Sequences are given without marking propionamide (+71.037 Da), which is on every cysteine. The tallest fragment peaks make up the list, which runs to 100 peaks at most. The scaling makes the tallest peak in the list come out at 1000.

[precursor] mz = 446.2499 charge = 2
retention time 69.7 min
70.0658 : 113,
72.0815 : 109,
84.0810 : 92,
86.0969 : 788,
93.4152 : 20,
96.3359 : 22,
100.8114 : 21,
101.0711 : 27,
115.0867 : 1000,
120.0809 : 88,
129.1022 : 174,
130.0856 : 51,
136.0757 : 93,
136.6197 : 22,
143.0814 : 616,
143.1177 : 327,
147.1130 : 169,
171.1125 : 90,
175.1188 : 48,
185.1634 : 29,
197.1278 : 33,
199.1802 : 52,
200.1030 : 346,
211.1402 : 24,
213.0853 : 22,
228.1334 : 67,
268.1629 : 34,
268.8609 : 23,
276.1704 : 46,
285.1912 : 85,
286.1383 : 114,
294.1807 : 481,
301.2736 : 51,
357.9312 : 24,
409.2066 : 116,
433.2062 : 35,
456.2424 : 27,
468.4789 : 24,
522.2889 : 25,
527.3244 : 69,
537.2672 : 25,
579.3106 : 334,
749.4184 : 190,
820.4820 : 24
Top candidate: AAGLGLDFK (almost certain)
Chemical formula: C41H66N10O12 | Intensity explained: 83% | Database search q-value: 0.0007 | Protein: Ribosomal protein (PANT1444_LOCUS17041, A0A7S0F5E8) | Neutral mass: 890.485 Da | Residues the ladder does not order: none
What each peak is: 147.1130 is y(1); 294.1807 is y(2); 409.2066 is y(3); 522.2889 is y(4); 579.3106 is y(5); 749.4184 is y(7); 143.0814 is b(2); 200.1030 is b(3); 129.1022 is y(1)-H2O; 130.0856 is y(1)-NH3; 276.1704 is y(2)-H2O; 115.0867 is a(2); 143.1177 is internal-GL-CO; 171.1125 is internal-GL; 228.1334 is internal-GLG; 286.1383 is internal-GLD; 433.2062 is internal-GLDF; 84.0810 is immonium K-NH3; 86.0969 is immonium L/I; 120.0809 is immonium F

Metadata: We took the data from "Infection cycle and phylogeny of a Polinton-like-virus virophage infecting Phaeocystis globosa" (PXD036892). Recorded for this sample: method: Q Exactive HF. The protein sample was treated with trypsin for digestion. Fragmentation type: HCD.